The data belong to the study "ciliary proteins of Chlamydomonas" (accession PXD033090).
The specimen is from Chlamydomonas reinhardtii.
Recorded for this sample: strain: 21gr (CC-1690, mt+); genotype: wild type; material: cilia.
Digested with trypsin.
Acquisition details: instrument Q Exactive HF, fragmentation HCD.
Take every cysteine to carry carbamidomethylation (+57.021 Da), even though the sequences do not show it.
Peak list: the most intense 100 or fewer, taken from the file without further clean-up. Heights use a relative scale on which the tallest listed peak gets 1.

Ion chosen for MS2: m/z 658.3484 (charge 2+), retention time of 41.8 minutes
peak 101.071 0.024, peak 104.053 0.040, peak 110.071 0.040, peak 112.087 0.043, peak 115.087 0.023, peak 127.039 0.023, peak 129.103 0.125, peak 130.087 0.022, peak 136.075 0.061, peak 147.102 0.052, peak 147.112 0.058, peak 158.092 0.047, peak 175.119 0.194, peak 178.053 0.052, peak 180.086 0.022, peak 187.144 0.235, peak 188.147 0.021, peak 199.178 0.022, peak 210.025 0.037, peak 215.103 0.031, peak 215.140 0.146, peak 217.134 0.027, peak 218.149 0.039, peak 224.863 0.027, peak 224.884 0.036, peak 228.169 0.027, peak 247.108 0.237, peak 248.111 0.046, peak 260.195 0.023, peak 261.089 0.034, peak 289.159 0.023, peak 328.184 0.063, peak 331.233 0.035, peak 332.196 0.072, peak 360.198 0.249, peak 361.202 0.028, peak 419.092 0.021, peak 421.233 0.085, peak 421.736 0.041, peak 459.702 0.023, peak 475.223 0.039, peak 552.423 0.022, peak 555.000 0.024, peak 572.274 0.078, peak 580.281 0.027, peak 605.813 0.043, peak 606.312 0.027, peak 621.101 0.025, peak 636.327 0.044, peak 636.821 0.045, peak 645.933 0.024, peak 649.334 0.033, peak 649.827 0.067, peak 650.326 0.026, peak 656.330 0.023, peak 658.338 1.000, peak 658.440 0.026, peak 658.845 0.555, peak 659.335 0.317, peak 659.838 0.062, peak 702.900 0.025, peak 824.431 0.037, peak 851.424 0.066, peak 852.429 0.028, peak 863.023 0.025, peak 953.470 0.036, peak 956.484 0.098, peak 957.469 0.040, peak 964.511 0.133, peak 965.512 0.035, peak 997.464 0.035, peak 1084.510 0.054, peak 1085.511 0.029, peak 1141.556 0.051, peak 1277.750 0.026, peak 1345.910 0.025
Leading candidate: TLMELRPDANR
Confidence in the match: good
Mods: none | Calculated mass: 1314.6714 Da | Share of listed intensity explained: 58% | Bonds covered: 7 of 10 | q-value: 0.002 | Taxon: Chlamydomonas reinhardtii | Observed mass: 1314.682 Da | Stretches of unproven order: T1-L2, M3-E4, L5-R6
Fragment ions: 658.338 (precursor++); 658.845 (precursor++ 13C); 360.198 (y3+); 187.144 (a2+); 175.119 (y1+); 215.140 (b2+); 956.484 (b8+); 421.233 (b7++); 572.274 (y5+); 649.827 (precursor-NH3++); 1084.510 (y9-NH3+); 1141.556 (b10+); 158.092 (y1-NH3+); 112.087 (R-NH3 immonium); 421.736 (b7++ 13C); 104.053 (M immonium); 475.223 (b4+); 824.431 (b7-NH3+); 953.470 (y8-NH3+); 261.089 (ME internal); 649.334 (precursor-H2O++); 1085.511 (y9-NH3+ 13C); 361.202 (y3+ 13C); 650.326 (precursor-NH3++ 13C); 289.159 (y2+); 188.147 (a2+ 13C)